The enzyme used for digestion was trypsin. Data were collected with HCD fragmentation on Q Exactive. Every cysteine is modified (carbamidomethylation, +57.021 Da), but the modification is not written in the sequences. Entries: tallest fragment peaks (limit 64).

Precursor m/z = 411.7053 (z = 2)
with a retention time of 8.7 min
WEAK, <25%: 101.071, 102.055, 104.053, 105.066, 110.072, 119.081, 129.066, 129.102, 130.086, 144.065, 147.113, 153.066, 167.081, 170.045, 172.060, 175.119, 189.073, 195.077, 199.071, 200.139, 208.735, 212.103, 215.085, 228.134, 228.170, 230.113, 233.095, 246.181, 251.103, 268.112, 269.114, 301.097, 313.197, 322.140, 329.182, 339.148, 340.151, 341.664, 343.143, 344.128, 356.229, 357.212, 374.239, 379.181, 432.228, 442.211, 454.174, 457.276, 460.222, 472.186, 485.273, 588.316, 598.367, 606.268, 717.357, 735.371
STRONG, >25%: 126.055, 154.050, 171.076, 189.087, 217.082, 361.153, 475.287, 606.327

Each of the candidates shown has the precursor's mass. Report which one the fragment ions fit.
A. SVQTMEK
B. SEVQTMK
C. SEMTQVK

C
Count the b and y ions that match: 2 for A, 4 for B and 7 for C.

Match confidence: 0.99
Annotated peaks:
mz,ion
101.071,imm. Q
102.055,imm. E
104.053,imm. M
129.102,y1-18
130.086,y1-17
147.113,y1
189.087,a2
199.071,b2-18
200.139,QV-28 internal
212.103,TQ-18 internal
215.085,MT-18 internal
217.082,b2
228.134,QV internal
228.170,y2-18
230.113,TQ internal
233.095,MT internal
246.181,y2
329.182,TQV internal
343.143,MTQ-18 internal
356.229,y3-18
357.212,y3-17
361.153,MTQ internal
374.239,y3
457.276,y4-18
460.222,MTQV internal
475.287,y4
588.316,y5-18
606.327,y5
717.357,y6-18
735.371,y6